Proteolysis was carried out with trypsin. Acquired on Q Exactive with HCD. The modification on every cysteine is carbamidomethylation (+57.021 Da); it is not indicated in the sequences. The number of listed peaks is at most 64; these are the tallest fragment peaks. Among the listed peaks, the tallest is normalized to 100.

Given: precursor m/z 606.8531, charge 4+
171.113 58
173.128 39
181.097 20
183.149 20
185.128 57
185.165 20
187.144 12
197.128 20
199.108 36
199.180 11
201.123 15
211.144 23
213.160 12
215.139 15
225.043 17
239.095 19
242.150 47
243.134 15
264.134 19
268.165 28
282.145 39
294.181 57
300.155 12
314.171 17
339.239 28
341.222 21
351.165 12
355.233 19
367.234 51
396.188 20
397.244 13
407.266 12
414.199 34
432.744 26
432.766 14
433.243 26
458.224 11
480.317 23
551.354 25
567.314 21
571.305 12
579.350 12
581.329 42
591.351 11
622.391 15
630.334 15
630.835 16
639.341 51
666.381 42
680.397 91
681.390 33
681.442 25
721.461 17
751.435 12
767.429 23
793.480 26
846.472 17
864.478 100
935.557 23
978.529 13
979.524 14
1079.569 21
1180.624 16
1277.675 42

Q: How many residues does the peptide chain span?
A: Residues: 24.

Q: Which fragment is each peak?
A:
y2+ +FK 294.181
y3+ +I 407.266
y5+ +TA 579.350
y6+ +S 666.381
y7+ +T 767.429
y8+ +P 864.478
y8++ 432.744
y9+ +N 978.529
y10+ +T 1079.569
y11+ +T 1180.624
y12+ +P 1277.675
y12++ 639.341
b2+ +IA 185.128
b3+ +E 314.171
b6+ +PLG 581.329
b7+ +V 680.397
b8+ +I 793.480
b10+ +AA 935.557
y8-H2O+ 846.472
y12-H2O++ 630.334
int. LG 171.113
int. PT-H2O 181.097
int. PL-CO 183.149
int. VI-CO 185.165
int. PT 199.108
int. PL 211.144
int. VI 213.160
int. AAV 242.150
int. PLG 268.165
int. PTT-H2O 282.145
int. PTT 300.155
int. VIAA 355.233
int. PLGV 367.234
int. PTTN 414.199
int. TAIF 433.243
int. PTSTA 458.224
int. PLGVI 480.317
int. PLGVIA 551.354
int. PTSTAI 571.305
y12-H2O++ 13C 630.835
y9+ 13C 979.524

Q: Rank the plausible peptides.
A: IAEPLGVIAAVIPTTNPTSTAIFK
Confidence in the match: near certain, 99%

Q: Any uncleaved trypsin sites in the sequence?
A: The peptide contains none.